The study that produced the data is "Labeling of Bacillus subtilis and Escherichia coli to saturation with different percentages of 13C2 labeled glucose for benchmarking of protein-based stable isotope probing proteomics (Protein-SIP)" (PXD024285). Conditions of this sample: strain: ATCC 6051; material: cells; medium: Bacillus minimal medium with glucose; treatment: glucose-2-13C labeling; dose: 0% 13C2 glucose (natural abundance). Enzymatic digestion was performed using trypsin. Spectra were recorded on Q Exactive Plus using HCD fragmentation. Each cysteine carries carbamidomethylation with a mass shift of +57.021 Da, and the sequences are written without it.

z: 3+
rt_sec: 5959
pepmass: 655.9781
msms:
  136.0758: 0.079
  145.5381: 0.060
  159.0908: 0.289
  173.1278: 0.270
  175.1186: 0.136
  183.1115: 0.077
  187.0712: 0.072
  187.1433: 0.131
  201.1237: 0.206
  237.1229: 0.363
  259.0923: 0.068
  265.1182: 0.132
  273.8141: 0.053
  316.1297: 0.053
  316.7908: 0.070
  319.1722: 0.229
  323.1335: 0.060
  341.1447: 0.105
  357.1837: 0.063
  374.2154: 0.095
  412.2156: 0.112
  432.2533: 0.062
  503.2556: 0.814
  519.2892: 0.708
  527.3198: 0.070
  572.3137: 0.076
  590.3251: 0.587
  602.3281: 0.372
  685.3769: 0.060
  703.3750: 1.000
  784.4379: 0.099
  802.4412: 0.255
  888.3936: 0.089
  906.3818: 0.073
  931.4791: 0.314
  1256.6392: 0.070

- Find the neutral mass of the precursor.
  1964.912 Da [(m/z − 1.00728) × 3].

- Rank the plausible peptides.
  #1 EATGVDFWEEVTVEQAR (confidence 99%)

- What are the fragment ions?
  y(6): 703.3750
y(4): 503.2556
y(5): 602.3281
y(8): 931.4791
immonium W: 159.0908
internal VT-CO: 173.1278
y(7): 802.4412
internal VT: 201.1237
y(1): 175.1186
b(4)-H2O: 341.1447
y(7)-H2O: 784.4379
y(3): 374.2154
b(8)-H2O: 888.3936
internal VT-H2O: 183.1115
b(8): 906.3818
internal EE: 259.0923
y(3)-NH3: 357.1837
internal WE: 316.1297

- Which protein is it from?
  Lysine--tRNA ligase (lysS, P37477, Bacillus subtilis), residues 331 to 347.

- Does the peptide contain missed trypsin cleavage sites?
  No site was missed.

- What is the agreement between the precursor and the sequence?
  We calculate m/z 655.9778, so the error is +0.4 ppm.

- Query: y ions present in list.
  y1, y3, y4, y5, y6, y7 and y8.